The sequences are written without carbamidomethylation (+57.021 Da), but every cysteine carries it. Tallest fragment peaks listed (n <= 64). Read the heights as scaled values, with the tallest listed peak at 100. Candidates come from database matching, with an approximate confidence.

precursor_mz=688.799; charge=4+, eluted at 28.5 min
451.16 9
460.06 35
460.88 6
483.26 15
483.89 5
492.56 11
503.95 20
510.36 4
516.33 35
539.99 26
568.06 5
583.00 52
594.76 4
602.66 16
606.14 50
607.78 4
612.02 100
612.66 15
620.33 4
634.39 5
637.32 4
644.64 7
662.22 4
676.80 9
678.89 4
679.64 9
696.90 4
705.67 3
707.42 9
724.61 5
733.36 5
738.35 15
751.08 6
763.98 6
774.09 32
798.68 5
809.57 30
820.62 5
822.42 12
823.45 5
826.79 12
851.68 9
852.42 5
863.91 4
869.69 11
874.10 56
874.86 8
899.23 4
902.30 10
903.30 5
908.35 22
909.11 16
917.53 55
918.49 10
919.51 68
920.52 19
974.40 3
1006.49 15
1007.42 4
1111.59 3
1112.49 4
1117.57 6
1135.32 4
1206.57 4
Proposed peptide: RGGGDEESGEHHQVAAESPDSTDEQK, confident
Formula: C108H166N36O49
Monoisotopic mass: 2751.1604 Da
Bonds covered: 12 of 25
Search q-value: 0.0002
Precursor neutral mass: 2751.167 Da
Labelled peaks:
mz,ion
612.02,b18+++
919.51,y8
874.10,b17++
917.53,b18++
583.00,b17+++
516.33,b15+++
774.09,b15++
809.57,b16++
539.99,b16+++
908.35,b18-H2O++
503.95,y9++
920.52,y8 isotope
1006.49,y9
738.35,b14++
822.42,y7
826.79,b24+++
869.69,b25+++
707.42,y6
823.45,y7 isotope
1206.57,y11
620.33,y5
1007.42,y9 isotope
1111.59,b11
974.40,b10

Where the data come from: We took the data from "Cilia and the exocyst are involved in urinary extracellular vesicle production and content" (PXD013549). The sample was sourced from Canis lupus familiaris. Conditions of this sample: strain: MDCK; material: extracellular vesicles from conditioned medium; medium: MEM with 5% exosome-depleted FBS; extract: ultracentrifugation pellet, tryptic digest. Proteolysis: trypsin. Instrument used: LTQ Orbitrap Elite. Expect fragment mass errors of up to 0.5 m/z.